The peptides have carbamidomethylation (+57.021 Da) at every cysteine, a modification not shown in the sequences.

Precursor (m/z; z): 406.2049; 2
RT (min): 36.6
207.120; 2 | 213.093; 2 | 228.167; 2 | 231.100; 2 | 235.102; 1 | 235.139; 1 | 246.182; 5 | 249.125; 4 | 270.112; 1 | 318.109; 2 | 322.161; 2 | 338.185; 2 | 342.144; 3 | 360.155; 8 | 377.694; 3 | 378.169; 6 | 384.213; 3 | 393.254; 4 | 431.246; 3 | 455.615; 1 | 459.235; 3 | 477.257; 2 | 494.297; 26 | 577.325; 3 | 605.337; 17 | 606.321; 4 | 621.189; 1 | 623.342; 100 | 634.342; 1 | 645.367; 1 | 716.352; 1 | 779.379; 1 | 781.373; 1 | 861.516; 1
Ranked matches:
  GMETFVK, confident, 99%
PTMs: none; Molecular formula: C36H58N8O11S; Theoretical neutral mass: 810.3946 Da; Precursor error: +0.8 ppm; Explained intensity: 80%; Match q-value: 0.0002; Order not shown by the fragments: V6-K7
Annotated peaks:
m/z 246.182: y2
m/z 393.254: y3
m/z 494.297: y4
m/z 623.342: y5
m/z 377.694: y6++
m/z 318.109: b3
m/z 605.337: y5-H2O
m/z 606.321: y5-NH3
m/z 231.100: int(ET)
m/z 249.125: int(TF)
m/z 360.155: int(ETF-H2O)
m/z 378.169: int(ETF)

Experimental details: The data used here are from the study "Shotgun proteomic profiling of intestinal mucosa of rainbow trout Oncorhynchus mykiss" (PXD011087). The origin of the sample is Oncorhynchus mykiss. Sample details: material: posterior intestinal mucosa; treatment: Yersinia ruckeri biotype 1 (CSF007-82) bath exposure; time: 3 days post exposure; extract: FASP tryptic digest. Cleaved with trypsin. Recorded on TripleTOF 5600.